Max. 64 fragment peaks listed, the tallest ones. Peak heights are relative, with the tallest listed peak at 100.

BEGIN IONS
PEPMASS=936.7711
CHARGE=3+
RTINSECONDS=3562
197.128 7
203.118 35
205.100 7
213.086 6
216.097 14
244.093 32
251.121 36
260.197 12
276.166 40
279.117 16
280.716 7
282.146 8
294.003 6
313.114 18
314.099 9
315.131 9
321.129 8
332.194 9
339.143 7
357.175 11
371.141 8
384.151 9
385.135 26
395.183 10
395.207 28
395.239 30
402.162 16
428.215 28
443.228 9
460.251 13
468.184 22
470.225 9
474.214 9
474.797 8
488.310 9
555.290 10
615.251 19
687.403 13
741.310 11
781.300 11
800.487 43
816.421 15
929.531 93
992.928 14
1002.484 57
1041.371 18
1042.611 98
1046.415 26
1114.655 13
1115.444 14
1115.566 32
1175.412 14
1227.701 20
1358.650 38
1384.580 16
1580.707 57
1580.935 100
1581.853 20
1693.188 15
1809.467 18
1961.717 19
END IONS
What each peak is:
y2 +IK: 260.197
y4 +DI: 488.310
y6 +QA: 687.403
y7 +L: 800.487
y8 +E: 929.531
y9 +L: 1042.611
y11 +NA: 1227.701
b3 +NSH: 339.143
b4 +E: 468.184
b5 +F: 615.251
b9: 1046.415
b3-H2O: 321.129
b10-H2O: 1115.444
QAD internal: 315.131
NALE internal: 428.215
Assignment: NSHEFSTNESSETMNALELQADIIK - firm, 99%
Modifications: none; Molecular formula: C117H186N32O46S; Backbone bonds with an ion: 11 of 24; Measured neutral mass: 2807.291 Da; Order taken from the database: N1-H3, S6-E9, S10-M14, N15-A16, Q20-A21, D22-I23, I24-K25

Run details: Sample origin: Schistosoma mansoni. Recorded for this sample: material: esophageal fragment; time: adult, 45 days after mouse infection. Proteins were digested with trypsin.